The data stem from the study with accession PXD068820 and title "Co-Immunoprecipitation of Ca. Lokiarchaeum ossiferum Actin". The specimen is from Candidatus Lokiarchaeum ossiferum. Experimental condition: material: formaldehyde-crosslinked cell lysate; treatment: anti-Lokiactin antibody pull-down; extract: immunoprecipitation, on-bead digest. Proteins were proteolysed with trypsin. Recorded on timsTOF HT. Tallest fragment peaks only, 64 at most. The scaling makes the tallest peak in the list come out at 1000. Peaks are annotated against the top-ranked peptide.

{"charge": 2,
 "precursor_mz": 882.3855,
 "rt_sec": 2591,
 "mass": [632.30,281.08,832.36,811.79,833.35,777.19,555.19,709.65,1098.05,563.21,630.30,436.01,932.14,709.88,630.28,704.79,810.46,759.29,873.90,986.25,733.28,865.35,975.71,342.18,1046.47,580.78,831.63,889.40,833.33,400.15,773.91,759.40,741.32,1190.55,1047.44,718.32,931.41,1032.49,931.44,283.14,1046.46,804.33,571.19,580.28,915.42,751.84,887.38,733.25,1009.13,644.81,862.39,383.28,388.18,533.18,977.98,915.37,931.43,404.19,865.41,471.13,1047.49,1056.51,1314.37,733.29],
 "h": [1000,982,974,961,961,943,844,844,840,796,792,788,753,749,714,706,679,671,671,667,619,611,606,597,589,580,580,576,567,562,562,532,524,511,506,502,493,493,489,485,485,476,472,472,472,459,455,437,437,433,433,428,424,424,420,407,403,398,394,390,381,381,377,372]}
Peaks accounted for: 404.19 is y4, 630.28 is y6, 733.29 is y7, 832.36 is y8, 931.43 is y9, 1046.46 is y10, 580.28 is y11^2+, 804.33 is y16^2+, 388.18 is b5, 718.32 is b8, 833.35 is b9, 283.14 is b4-H2O, 580.78 is y11^2+ 13C
Sequence: GVSGSCNIDVVCPEGDGR
Conf.: high, 99%
Lower-ranked matches: none in contention
Theoretical neutral mass: 1762.7614 Da; Error: -2.8 ppm; Matched intensity: 19%; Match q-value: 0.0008; From protein: Protease 1 (P15636); Residues: 206-223; Organism: Achromobacter lyticus; Residues the ladder does not order: G1-V2, S3-S5, C6-N7, P13-E14, G15-R18